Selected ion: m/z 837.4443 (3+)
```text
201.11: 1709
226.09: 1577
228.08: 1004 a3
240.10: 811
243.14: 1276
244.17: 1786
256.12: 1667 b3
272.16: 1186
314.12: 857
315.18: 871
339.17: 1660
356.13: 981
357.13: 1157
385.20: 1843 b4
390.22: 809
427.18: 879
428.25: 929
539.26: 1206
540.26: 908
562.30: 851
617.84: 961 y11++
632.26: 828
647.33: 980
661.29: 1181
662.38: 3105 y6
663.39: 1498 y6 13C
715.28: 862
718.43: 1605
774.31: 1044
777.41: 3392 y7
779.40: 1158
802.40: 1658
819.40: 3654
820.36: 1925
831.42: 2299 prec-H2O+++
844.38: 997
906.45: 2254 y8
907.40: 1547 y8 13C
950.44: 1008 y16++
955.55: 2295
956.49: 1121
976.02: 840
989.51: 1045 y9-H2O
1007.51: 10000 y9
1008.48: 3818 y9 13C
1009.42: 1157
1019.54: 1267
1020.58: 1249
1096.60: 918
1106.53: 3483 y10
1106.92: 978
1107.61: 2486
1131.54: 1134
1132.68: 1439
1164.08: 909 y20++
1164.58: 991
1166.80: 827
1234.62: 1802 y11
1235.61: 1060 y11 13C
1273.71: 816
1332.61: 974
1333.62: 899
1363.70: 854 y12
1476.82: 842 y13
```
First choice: LAAELNKFM(+15.99)LEKVTEDTSSVLR, very high
Modified residues: oxidation on M9
Chemical formula: C109H184N28O37S
Calculated monoisotopic mass: 2509.3098 Da
Intensity explained: 45%
Bonds covered: 12 of 21
Taxon: Homo sapiens

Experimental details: The biological material was derived from Homo sapiens. Sample details: strain: HEK293A; material: cells; genotype: co-transfected NTD-RRP1B and CTD-PP1g split TurboID; treatment: biotin labeling; time: 4 h biotin labeling; extract: streptavidin affinity purification, on-bead digestion. The digestion used trypsin. Instrument: LTQ Orbitrap (fragmentation by HCD). Fragment m/z values are accurate only to about 0.5.